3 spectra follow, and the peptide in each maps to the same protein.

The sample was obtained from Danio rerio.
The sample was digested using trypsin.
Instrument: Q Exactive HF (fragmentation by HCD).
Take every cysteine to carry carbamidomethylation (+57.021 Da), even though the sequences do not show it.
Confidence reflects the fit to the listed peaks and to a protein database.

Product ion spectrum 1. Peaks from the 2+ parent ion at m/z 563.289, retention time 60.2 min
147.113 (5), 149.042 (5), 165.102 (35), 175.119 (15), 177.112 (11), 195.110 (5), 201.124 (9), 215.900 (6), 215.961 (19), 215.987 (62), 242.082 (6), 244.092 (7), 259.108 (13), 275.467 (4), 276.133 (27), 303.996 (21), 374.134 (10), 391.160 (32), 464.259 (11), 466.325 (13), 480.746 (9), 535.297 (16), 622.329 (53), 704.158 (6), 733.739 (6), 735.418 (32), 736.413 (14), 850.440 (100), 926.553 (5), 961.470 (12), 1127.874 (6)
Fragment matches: {"y(1)+": 175.119, "int(IS)": 201.124, "int(QD)": 244.092, "b(2)-NH3+": 259.108, "b(2)+": 276.133, "b(3)-NH3+": 374.134, "b(3)+": 391.160, "y(4)+": 464.259, "y(9)-H2O++": 480.746, "y(5)+": 535.297, "y(6)+": 622.329, "y(7)+": 735.418, "y(8)+": 850.440, "y(9)-NH3+": 961.470}
Sequences that fit: {"FQDISAAAFR": "very strong, 99%"}

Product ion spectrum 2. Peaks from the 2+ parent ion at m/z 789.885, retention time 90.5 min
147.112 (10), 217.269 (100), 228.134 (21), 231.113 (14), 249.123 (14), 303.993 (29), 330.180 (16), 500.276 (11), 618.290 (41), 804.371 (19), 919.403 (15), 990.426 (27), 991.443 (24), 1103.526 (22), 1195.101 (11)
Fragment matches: {"y(1)+": 147.112, "int(VQ)": 228.134, "b(2)-H2O+": 231.113, "b(2)+": 249.123, "b(3)-H2O+": 330.180, "y(6)+": 618.290, "y(7)+": 804.371, "y(8)+": 919.403, "y(9)+": 990.426, "y(10)+": 1103.526}
Sequences that fit: {"FTVQLADWPGDMAK": "very strong, 99%"}

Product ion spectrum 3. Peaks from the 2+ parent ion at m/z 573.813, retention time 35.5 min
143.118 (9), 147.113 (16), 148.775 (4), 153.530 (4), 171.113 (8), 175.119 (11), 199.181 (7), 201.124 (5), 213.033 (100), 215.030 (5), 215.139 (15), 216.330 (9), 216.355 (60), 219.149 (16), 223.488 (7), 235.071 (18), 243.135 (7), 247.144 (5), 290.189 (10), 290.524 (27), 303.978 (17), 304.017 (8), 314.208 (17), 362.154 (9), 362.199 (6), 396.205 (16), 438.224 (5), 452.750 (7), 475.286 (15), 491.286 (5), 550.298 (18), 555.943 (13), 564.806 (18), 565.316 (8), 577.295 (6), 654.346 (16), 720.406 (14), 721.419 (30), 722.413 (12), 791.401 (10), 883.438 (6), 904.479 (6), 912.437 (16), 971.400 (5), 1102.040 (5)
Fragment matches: {"y(1)+": 147.113, "a(2)+": 215.139, "b(2)+": 243.135, "y(7)++": 396.205, "y(8)++": 452.750, "y(5)+": 491.286, "p-H2O++": 564.806, "y(6)+": 654.346, "y(7)+": 791.401, "b(8)-H2O+": 883.438, "y(8)+": 904.479}
Sequences that fit: {"ELLHYTGSVK": "very strong, 98%"}

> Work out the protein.
L-threonine ammonia-lyase (LOC100331665, A0AC58H3C9).

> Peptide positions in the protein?
FQDISAAAFR (266-275), ELLHYTGSVK (304-313), FTVQLADWPGDMAK (595-608).

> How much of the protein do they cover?
The peptides cover 34 of the 670 residues, i.e. 5%.